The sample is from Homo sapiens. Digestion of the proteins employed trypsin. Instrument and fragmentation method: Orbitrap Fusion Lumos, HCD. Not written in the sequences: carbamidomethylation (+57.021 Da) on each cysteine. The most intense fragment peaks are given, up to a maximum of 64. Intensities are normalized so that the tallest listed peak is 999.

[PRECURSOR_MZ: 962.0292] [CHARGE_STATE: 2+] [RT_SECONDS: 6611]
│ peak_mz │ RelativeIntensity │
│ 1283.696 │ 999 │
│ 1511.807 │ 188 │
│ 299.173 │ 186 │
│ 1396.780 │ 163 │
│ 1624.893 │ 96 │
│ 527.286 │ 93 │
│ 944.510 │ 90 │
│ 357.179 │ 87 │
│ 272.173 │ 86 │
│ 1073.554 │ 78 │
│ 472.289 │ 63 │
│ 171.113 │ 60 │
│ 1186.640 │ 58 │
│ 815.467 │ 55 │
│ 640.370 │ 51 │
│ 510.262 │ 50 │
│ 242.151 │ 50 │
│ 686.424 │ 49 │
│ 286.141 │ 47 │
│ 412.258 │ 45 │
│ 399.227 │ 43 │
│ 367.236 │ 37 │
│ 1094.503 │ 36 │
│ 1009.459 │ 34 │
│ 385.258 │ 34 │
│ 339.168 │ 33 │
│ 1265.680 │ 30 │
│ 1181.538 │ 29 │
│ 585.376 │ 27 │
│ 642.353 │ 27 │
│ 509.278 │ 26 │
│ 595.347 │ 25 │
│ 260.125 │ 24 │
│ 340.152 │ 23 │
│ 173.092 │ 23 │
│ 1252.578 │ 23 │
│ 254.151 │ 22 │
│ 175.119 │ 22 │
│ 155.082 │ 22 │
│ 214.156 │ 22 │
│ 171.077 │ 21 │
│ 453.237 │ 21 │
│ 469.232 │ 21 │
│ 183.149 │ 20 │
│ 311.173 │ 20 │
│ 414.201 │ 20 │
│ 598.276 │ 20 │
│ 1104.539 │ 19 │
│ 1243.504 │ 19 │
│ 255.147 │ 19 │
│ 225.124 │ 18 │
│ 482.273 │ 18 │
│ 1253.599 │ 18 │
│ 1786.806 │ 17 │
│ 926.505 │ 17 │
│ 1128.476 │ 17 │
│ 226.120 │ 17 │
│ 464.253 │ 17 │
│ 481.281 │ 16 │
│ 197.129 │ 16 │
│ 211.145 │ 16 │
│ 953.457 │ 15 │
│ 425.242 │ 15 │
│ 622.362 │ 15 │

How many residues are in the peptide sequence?
A total of 17 residues.

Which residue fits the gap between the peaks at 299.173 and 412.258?
With a residue mass of 113.084, leucine or isoleucine (L/I) matches the gap of 113.085.

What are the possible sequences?
GLQLDLPLEEETLSLPR - 99%

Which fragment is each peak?
b2 at 171.113; y1 at 175.119; internal LP-CO at 183.149; internal LP at 211.145; internal LQ-CO at 214.156; internal LQ at 242.151; y2-NH3 at 255.147; y2 at 272.173; b3 at 299.173; internal QLD at 357.179; y3 at 385.258; b4 at 412.258; internal PLEE at 469.232; y4 at 472.289; b5-H2O at 509.278; b5-NH3 at 510.262; b5 at 527.286; y5 at 585.376; internal PLEEE at 598.276; b6-H2O at 622.362; b6 at 640.370; y11²⁺ at 642.353; y6 at 686.424; y7 at 815.467; y8-H2O at 926.505; y8 at 944.510; y9 at 1073.554; y10 at 1186.640; y11-H2O at 1265.680; y11 at 1283.696; y12 at 1396.780; y13 at 1511.807; y14 at 1624.893

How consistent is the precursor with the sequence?
By calculation the m/z is 962.0253, which means an error of +4.0 ppm.

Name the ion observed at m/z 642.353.
m/z 642.353 is y11²⁺: the last 11 residues (PLEEETLSLPR), charge 2+.

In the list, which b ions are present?
b2, b3, b4, b5 and b6.